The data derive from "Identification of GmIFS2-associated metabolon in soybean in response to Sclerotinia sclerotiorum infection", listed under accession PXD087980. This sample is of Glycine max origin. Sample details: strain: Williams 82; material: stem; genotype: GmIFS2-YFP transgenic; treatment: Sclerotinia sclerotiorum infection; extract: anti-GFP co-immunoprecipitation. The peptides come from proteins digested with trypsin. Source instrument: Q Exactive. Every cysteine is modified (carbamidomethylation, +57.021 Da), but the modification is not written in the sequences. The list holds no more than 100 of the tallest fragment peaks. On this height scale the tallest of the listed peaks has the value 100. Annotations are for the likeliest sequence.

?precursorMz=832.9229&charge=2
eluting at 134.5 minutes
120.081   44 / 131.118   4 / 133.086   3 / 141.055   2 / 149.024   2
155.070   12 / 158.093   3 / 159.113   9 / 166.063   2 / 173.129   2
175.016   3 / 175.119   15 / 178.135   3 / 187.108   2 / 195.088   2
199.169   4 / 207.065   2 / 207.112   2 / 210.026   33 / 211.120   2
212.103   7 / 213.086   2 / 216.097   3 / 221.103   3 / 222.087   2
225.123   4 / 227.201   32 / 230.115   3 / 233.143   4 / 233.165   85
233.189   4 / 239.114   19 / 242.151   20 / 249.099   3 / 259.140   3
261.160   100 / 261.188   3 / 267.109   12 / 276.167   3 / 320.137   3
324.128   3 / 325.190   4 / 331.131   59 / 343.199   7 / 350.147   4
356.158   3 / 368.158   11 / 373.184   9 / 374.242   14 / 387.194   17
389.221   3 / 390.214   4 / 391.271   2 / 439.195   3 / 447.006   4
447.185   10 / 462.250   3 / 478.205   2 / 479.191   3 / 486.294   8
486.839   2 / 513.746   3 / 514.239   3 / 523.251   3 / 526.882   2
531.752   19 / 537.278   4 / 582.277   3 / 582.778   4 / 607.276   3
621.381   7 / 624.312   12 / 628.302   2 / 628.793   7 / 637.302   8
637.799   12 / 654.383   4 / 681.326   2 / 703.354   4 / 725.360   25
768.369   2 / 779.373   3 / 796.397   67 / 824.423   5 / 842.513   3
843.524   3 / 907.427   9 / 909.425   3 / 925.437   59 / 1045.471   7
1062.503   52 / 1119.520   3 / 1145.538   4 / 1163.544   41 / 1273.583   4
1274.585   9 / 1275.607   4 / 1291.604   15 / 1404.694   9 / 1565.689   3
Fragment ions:
120.081	F immonium
158.093	y1-NH3
175.119	y1
211.120	internal TH-CO
212.103	internal QT-H2O
216.097	internal NT
221.103	internal TH-H2O
230.115	internal QT
233.165	a2
239.114	internal TH
242.151	internal LQ
249.099	internal HE-H2O
259.140	y2-NH3
261.160	b2
267.109	internal HE
276.167	y2
325.190	internal LQT-H2O
343.199	internal LQT
350.147	internal THE-H2O
368.158	internal THE
373.184	y3-NH3
374.242	b3
389.221	internal FLQ
390.214	y3
439.195	internal THEA
531.752	y9²⁺
537.278	y4
582.277	y10²⁺
582.778	y10²⁺ isotope
624.312	y5
637.302	y11-H2O²⁺
637.799	y11-NH3²⁺
725.360	y6
779.373	y7-NH3
796.397	y7
907.427	y8-H2O
925.437	y8
1045.471	y9-NH3
1062.503	y9
1145.538	y10-H2O
1163.544	y10
1273.583	y11-H2O
1274.585	y11-NH3
1291.604	y11
1404.694	y12
Top candidate: LFLQTHEATSFNTR (high, 99%)
Calculated mass: 1663.8318 Da
Precursor mass error: -0.3 ppm
Backbone bonds with an ion: 12 of 13
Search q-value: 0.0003
Measured neutral mass: 1663.831 Da